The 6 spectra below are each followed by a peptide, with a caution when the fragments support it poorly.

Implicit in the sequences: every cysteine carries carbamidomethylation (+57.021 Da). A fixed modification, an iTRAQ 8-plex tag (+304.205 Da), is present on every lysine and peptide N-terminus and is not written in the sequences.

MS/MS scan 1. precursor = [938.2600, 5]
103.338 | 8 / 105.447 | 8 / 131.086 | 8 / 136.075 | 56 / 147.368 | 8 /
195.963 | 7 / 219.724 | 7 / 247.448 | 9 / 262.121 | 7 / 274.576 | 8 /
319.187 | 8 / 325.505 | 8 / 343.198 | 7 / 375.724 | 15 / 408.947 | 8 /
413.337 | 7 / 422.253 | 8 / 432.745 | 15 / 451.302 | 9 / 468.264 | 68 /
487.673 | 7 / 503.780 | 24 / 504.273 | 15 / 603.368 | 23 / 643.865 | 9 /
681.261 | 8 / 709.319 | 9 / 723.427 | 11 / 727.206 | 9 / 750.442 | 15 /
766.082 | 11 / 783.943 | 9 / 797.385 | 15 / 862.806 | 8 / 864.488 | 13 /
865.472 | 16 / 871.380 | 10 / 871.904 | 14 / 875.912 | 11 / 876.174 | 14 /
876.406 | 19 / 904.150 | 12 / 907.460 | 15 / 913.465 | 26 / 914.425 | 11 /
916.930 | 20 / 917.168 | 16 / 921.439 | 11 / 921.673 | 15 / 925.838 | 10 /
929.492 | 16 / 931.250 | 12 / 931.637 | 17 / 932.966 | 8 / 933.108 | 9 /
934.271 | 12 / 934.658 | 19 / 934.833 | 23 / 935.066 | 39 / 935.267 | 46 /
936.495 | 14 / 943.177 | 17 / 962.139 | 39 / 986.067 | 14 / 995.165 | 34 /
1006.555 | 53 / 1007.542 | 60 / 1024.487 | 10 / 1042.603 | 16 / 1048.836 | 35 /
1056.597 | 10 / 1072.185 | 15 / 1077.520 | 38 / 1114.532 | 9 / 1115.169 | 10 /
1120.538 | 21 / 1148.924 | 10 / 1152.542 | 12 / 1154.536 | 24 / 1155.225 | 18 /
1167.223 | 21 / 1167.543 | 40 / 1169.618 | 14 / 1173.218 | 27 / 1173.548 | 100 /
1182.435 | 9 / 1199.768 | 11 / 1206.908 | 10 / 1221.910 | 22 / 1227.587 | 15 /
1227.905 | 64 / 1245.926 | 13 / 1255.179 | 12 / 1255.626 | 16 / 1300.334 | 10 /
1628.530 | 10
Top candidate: INAFNAAYGTESCVM(ox)SFIVNRPSNEPGFYLERQELEGR picked at isotope +1 (prob. 0.60) / INAFNAAYGTESCVM(ox)SFIVN(deam)RPSNEPGFYLERQELEGR (prob. 0.10) / INAFNAAYGTESCVM(ox)SFIVNRPSN(deam)EPGFYLERQELEGR (prob. 0.10)
Peak labels, assuming the first:
* 1173.548 = y30+++ 13C
* 136.075 = immonium Y
* 1006.555 = b7
* 962.139 = y24+++
* 1077.520 = y27+++
* 995.165 = y25+++
* 1173.218 = y30+++
* 603.368 = b3
* 1120.538 = y28+++
* 934.658 = parent-NH3^5
* 750.442 = b4
* 797.385 = y20+++
* 1227.587 = y31+++
* 1169.618 = b8
* 864.488 = b5

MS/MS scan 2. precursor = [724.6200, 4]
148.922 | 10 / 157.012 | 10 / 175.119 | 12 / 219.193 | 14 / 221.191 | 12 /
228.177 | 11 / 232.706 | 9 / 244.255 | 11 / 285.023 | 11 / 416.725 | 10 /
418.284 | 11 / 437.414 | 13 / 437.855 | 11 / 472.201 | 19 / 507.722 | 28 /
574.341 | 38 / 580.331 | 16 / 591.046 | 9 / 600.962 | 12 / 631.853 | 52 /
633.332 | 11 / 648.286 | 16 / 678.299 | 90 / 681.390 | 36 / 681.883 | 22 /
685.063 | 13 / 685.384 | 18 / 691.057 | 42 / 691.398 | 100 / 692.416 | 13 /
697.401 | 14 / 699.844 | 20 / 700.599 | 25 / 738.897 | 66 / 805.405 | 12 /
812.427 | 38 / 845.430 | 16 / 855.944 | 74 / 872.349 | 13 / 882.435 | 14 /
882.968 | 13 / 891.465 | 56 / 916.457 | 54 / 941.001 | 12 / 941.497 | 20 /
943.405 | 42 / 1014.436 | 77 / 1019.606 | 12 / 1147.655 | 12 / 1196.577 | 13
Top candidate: S(ph)IDDGAAVASFDVDGASPVEKR picked at isotope +1 (prob. 0.99)
Peak labels:
* 1014.436 = b7
* 855.944 = y13++
* 738.897 = y11++
* 891.465 = y14++
* 916.457 = b7-H3PO4
* 631.853 = y9++
* 943.405 = b6
* 574.341 = y8++
* 812.427 = y12++
* 681.390 = y10++
* 941.497 = y15++ 13C
* 472.201 = b1
* 845.430 = b6-H3PO4
* 872.349 = b5
* 882.968 = y14-NH3++
* 1019.606 = y6
* 175.119 = y1
* 1147.655 = y8
* 941.001 = y15++

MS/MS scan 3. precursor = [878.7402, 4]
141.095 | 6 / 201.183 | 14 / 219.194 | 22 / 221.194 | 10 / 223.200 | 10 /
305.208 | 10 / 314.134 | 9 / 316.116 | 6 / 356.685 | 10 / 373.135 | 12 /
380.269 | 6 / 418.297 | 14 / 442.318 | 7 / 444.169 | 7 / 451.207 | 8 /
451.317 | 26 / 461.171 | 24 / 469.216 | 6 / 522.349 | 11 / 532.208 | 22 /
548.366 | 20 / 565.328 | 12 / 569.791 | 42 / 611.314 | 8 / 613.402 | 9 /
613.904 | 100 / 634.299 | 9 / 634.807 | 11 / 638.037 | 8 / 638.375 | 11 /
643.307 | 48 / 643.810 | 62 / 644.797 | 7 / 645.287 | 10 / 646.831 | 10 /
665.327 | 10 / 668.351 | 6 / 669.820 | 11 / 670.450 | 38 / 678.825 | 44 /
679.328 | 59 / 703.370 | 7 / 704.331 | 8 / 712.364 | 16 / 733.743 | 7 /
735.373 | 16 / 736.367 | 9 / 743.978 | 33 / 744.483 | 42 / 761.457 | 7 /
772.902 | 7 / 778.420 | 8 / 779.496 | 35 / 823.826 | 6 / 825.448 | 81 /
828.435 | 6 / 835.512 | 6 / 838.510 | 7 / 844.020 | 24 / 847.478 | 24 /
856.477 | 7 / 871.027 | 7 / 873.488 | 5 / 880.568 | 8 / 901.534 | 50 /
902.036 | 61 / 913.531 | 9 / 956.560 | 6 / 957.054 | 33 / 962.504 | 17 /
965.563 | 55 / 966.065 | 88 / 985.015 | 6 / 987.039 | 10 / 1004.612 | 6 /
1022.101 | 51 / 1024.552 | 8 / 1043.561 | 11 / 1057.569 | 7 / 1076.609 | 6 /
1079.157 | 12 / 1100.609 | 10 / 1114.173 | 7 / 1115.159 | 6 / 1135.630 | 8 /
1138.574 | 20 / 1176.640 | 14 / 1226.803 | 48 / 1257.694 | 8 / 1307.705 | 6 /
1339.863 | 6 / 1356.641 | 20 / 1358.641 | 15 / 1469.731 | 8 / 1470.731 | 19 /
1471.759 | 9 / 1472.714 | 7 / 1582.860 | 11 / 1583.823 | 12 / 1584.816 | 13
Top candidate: LMM(diox)LPTDM(ox)ALIQDEAFLPFVKK (prob. 0.45) / LM(diox)MLPTDM(ox)ALIQDEAFLPFVKK (prob. 0.45)
Peak labels, assuming the first:
* 613.904 = y5++
* 966.065 = y11++ 13C
* 825.448 = b4
* 902.036 = y10++ 13C
* 965.563 = y11++
* 1022.101 = y12++
* 901.534 = y10++
* 1226.803 = y5
* 744.483 = y7++ 13C
* 670.450 = y6++
* 779.496 = y8++
* 743.978 = y7++
* 957.054 = y11-NH3++
* 451.317 = y1
* 844.020 = y9++
* 461.171 = internal PTDM(ox)
* 532.208 = internal PTDM(ox)A
* 1356.641 = b9
* 1138.574 = b7
* 712.364 = b3
* 418.297 = b1
* 373.135 = internal QDE
* 645.287 = internal PTDM(ox)AL
* 314.134 = internal PTD
* 1469.731 = b10
* 444.169 = internal QDEA
* 1114.173 = y14++
* 956.560 = y11-H2O++
* 835.512 = y9-NH3++

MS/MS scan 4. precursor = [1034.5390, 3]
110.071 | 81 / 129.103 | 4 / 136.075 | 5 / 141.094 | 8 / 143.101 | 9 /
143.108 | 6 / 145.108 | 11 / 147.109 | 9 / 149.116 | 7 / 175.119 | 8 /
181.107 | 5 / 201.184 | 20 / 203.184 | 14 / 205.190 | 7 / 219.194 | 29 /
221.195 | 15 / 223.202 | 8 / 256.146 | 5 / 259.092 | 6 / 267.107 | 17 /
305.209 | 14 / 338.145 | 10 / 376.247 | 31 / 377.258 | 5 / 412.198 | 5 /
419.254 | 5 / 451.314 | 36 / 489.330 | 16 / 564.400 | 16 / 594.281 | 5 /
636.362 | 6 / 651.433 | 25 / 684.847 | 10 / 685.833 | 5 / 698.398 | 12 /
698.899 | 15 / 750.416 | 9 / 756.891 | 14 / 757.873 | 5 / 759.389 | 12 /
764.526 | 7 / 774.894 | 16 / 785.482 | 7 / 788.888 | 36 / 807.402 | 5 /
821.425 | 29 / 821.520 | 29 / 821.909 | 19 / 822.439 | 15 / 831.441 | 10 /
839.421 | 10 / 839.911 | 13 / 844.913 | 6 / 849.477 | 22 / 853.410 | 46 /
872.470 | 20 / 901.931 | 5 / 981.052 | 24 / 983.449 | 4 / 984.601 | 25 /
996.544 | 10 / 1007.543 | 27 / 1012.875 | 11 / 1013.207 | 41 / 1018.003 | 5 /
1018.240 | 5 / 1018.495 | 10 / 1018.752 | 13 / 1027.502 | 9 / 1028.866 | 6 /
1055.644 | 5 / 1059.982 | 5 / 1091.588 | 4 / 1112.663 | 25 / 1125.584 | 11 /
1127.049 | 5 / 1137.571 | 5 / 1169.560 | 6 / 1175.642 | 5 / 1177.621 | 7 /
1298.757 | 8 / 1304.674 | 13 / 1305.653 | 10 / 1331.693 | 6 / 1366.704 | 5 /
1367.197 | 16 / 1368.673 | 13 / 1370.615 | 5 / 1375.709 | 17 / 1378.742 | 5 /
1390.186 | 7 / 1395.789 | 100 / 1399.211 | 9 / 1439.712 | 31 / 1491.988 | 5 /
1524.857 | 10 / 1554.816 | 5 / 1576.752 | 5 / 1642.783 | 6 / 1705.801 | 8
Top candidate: ALM(ox)NVFENEAHEPWGAYGLSLK picked at isotope +1 (prob. 0.99)
Peak labels:
* 1395.789 = y10
* 110.071 = immonium H
* 853.410 = b12++
* 1013.207 = parent-CH4SO+++ 13C
* 788.888 = b11++
* 451.314 = y1
* 1439.712 = b10
* 376.247 = b1
* 984.601 = y6
* 1112.663 = y8
* 651.433 = y3
* 849.477 = b5
* 267.107 = internal HE
* 1375.709 = b10-CH4SO
* 489.330 = b2
* 564.400 = y2
* 822.439 = y12-H2O++
* 698.899 = y10++ 13C
* 305.209 = whole tag
* 1304.674 = b9-CH4SO
* 1368.673 = b9
* 698.398 = y10++
* 1012.875 = parent-CH4SO+++
* 1125.584 = b7
* 1524.857 = y11
* 338.145 = internal EAH
* 831.441 = y12++
* 996.544 = b6
* 750.416 = b4
* 1705.801 = b12
* 1298.757 = y9
* 785.482 = b5-CH4SO
* 764.526 = y4
* 636.362 = b3
* 844.913 = b12-NH3++
* 1055.644 = y7
* 412.198 = internal PWGA
* 1576.752 = b11
* 901.931 = b13++
* 136.075 = immonium Y
* 1378.742 = y10-NH3

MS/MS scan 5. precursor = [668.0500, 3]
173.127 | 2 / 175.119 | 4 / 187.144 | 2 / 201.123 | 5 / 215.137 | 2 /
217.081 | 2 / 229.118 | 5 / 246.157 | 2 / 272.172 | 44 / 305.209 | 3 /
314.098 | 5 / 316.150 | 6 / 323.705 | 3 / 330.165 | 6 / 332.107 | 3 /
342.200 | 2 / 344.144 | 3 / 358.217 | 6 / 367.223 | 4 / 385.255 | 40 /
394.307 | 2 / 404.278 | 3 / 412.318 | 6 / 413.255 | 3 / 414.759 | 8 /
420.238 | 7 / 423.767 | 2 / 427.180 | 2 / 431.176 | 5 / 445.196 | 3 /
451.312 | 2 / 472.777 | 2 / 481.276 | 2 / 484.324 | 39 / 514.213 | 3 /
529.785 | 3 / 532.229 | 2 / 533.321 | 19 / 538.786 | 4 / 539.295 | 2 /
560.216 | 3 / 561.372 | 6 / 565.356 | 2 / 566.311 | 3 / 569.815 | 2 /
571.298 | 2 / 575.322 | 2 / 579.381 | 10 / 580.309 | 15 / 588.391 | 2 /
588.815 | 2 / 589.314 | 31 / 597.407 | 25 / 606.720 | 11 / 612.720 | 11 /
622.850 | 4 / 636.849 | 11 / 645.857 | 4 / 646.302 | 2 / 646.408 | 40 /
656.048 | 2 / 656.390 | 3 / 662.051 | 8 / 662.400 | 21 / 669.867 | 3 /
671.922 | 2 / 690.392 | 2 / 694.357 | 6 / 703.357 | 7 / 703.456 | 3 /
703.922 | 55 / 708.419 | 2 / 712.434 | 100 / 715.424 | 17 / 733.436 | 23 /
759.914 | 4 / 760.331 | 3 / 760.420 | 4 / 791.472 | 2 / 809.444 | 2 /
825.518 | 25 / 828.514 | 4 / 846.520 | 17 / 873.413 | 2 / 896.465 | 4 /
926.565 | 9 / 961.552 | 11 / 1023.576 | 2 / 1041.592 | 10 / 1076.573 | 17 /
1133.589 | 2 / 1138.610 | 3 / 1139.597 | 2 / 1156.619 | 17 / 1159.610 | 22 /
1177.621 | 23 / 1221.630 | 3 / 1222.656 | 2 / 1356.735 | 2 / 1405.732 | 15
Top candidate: DLLSLDDTIDLVIPR (prob. 0.99)
Peak labels:
* 712.434 = y6
* 272.172 = y2
* 385.255 = y3
* 646.408 = b3
* 484.324 = y4
* 825.518 = y7
* 597.407 = y5
* 1177.621 = b8
* 733.436 = b4
* 1159.610 = b8-H2O
* 533.321 = b2
* 715.424 = b4-H2O
* 1076.573 = b7
* 1156.619 = y10
* 846.520 = b5
* 1405.732 = b10
* 961.552 = b6
* 1041.592 = y9
* 926.565 = y8
* 662.051 = parent-H2O+++
* 420.238 = b1
* 330.165 = internal DTI
* 316.150 = internal SLD
* 431.176 = internal SLDD
* 229.118 = internal LD
* 314.098 = internal DDT-H2O
* 201.123 = internal LS
* 175.119 = y1
* 828.514 = b5-H2O
* 1138.610 = y10-H2O
* 344.144 = internal LDD
* 669.867 = y12-H2O++
* 332.107 = internal DDT
* 1356.735 = y12
* 173.127 = internal LS-CO
* 217.081 = internal DT
* 215.137 = internal TI
* 342.200 = internal IDL
* 1139.597 = y10-NH3
* 1023.576 = y9-H2O
* 187.144 = internal TI-CO

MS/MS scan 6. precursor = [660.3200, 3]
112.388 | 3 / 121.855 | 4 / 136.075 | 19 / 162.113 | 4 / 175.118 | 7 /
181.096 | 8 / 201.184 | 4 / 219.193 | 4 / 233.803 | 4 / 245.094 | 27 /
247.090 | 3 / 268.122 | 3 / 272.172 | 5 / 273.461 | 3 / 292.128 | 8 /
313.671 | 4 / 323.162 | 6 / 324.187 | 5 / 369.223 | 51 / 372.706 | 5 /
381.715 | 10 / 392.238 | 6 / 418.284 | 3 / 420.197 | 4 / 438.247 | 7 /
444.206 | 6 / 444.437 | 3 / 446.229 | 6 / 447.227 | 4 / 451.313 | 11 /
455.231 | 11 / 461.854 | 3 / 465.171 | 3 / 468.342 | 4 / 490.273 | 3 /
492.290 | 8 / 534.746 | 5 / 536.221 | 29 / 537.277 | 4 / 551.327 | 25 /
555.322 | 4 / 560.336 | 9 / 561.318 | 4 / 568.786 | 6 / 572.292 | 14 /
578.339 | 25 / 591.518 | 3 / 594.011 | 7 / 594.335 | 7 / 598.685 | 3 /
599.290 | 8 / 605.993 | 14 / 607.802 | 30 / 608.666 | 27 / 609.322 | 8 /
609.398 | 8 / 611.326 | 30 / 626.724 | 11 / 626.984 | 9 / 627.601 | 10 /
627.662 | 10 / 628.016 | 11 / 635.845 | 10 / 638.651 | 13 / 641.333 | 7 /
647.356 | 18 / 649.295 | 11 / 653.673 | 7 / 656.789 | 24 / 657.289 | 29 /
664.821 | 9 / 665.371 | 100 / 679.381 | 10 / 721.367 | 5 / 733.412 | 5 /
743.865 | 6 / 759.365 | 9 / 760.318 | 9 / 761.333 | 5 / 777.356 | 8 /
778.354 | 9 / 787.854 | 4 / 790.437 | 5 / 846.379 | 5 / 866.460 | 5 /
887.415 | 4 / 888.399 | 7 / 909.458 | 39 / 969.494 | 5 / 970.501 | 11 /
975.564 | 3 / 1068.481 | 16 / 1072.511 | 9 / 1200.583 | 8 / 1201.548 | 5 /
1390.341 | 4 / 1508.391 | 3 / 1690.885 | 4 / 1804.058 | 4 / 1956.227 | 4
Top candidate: SSVSPM(ox)YQQLS(ph)PPR picked at isotope +2 (prob. 0.99)
Peak labels:
* 665.371 = b4
* 369.223 = y3
* 909.458 = b6
* 607.802 = y10-H3PO4++
* 657.289 = y10++ 13C
* 536.221 = y4
* 245.094 = internal PM(ox)
* 578.339 = b3
* 551.327 = y5-H3PO4
* 656.789 = y10++
* 136.075 = immonium Y
* 647.356 = b4-H2O
* 1068.481 = y8
* 649.295 = y5
* 970.501 = y8-H3PO4
* 679.381 = y6-H3PO4
* 1072.511 = b7
* 626.984 = parent-H3PO4+++
* 560.336 = b3-H2O
* 759.365 = y6-H2O
* 778.354 = y6 13C
* 292.128 = internal YQ
* 1200.583 = b8
* 777.356 = y6
* 888.399 = y7-NH3
* 438.247 = y4-H3PO4
* 175.118 = y1
* 444.206 = y7-H2O++
* 392.238 = b1
* 534.746 = y8++
* 272.172 = y2
* 887.415 = y7-H2O

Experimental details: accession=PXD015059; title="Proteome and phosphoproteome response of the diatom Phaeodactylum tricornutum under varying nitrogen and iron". Sample: Phaeodactylum tricornutum. The diatom Phaeodactylum tricornutum was grown under varying iron levels over a diel cycle, or under short-term nitrogen changes with different nitrogen sources. The proteome and phosphoproteome were profiled with iTRAQ labelling to find phosphorylation changes tied to nutrient status. Protein cleavage by trypsin. The instrument used was LTQ Orbitrap Velos.